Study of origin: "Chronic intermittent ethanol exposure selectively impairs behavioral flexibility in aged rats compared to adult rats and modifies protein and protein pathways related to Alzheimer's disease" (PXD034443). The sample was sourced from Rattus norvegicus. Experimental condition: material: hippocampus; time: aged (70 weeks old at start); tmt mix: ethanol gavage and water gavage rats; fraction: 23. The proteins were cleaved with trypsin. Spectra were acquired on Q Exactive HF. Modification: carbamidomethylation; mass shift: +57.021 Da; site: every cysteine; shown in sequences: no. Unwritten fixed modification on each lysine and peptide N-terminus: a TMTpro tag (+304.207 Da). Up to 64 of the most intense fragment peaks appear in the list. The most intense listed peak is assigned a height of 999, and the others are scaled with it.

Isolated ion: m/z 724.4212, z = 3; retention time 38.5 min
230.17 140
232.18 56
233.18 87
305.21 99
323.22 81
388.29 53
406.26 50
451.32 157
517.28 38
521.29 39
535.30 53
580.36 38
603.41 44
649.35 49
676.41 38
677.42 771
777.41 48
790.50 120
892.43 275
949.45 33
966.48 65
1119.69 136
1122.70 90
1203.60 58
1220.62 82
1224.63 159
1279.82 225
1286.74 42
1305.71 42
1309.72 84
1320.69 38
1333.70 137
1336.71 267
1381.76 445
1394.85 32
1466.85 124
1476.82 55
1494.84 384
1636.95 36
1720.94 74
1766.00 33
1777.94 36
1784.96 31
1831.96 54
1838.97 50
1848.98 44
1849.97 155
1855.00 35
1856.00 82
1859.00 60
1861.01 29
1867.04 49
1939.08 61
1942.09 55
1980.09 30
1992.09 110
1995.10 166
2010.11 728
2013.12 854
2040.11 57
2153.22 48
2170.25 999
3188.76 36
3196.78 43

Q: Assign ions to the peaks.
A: 451.32 y1 +K, 580.36 y2 +E, 677.42 y3 +P, 790.50 y4 +I, 1279.82 y6 +GK, 1394.85 y7 +D, 1636.95 y9 +NQ, 1766.00 y10 +E, 406.26 b1 +T, 535.30 b2 +E, 649.35 b3 +N, 777.41 b4 +Q, 892.43 b5 +D, 949.45 b6 +G, 1381.76 b7 +K, 1494.84 b8 +I, 1720.94 b10 +PE, 1466.85 a8, 603.41 int(GKI), 305.21 intact tag

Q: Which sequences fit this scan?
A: TENQDGKIPEK - 0.99

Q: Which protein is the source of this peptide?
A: Secretogranin-3 (Scg3, P47868), residues 222 to 232.

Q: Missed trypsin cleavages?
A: Missed cleavages: 1; C-terminal to K7.